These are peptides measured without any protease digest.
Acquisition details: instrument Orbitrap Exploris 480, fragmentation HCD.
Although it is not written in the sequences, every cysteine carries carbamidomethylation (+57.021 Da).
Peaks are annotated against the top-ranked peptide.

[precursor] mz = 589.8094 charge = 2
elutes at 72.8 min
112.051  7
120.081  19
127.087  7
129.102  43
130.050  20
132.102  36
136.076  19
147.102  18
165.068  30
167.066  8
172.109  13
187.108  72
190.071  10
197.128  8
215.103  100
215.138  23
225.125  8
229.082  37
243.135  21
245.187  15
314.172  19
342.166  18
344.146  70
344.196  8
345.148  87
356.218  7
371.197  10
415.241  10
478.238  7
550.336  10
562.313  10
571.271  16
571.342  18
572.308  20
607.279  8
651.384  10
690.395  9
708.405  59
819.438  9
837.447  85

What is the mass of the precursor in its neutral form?
The value is 1177.604 Da, the product of (m/z − 1.00728) and 2.

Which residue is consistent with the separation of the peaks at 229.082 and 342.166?
Between the peaks lies a gap of 113.084, matching leucine or isoleucine (L/I), for which the residue mass is 113.084.

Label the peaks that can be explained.
132.102 (y1 +L); 550.336 (y4 +YRV); 651.384 (y5 +T); 708.405 (y6 +G); 837.447 (y7 +E); 229.082 (b2 +(+42.01)-GE); 342.166 (b3 +I); 690.395 (y6-H2O); 819.438 (y7-H2O); 314.172 (a3); 478.238 (internal GTYR); 136.076 (Y immonium)

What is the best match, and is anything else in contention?
(+42.01)-GEIEGTYRVL 0.99